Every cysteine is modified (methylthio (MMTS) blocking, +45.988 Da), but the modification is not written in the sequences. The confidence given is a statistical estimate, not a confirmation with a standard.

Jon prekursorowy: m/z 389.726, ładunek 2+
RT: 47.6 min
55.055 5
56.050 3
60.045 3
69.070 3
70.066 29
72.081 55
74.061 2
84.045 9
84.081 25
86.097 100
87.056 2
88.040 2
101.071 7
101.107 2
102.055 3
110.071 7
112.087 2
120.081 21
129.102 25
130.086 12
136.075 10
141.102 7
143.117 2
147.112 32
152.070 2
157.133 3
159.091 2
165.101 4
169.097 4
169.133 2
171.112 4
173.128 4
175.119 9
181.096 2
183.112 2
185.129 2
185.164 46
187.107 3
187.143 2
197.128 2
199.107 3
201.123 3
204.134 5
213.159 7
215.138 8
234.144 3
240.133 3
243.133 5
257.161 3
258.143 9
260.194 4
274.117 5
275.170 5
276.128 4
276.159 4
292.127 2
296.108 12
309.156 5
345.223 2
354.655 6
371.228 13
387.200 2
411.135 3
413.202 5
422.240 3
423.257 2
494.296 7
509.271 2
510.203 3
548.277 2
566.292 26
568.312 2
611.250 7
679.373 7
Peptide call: VIGSFQK
Match probability: 0.99
Could also be: none
Formula: C36H59N9O10
Calculated monoisotopic mass: 777.4385 Da
Share of listed intensity explained: 65%
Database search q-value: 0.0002
Protein match: E3 ubiquitin-protein ligase TOM1 (TOM1, Q03280)
Location: 1485-1491
Protein's organism: Saccharomyces cerevisiae
Neutral mass: 777.437 Da
What each peak is: 86.097 (imm. L/I) | 72.081 (imm. V) | 185.164 (a2) | 147.112 (y1) | 566.292 (y5) | 84.081 (imm. K-NH3) | 129.102 (y1-H2O) | 120.081 (imm. F) | 130.086 (y1-NH3) | 84.045 (imm. Q-NH3) | 258.143 (y2-NH3) | 213.159 (b2) | 679.373 (y6) | 101.071 (imm. Q) | 274.117 (int(GSF-H2O)) | 275.170 (y2) | 171.112 (int(IG)) | 60.045 (imm. S) | 257.161 (y2-H2O) | 422.240 (y3) | 292.127 (int(GSF)) | 101.107 (imm. K) | 548.277 (y5-H2O) | 509.271 (y4) | 143.117 (int(IG-CO))

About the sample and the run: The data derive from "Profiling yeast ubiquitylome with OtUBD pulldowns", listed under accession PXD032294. In terms of species, the sample is from Saccharomyces cerevisiae. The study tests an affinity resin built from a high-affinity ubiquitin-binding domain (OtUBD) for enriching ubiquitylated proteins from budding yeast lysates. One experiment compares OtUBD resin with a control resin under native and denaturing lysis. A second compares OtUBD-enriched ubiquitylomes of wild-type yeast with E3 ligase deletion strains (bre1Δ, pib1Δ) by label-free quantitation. Sample conditions: material: whole cell lysate, affinity pulldown eluate; medium: YPD; time: mid-exponential phase. Enzymatic digestion was performed using trypsin. Analysis was carried out on Q Exactive.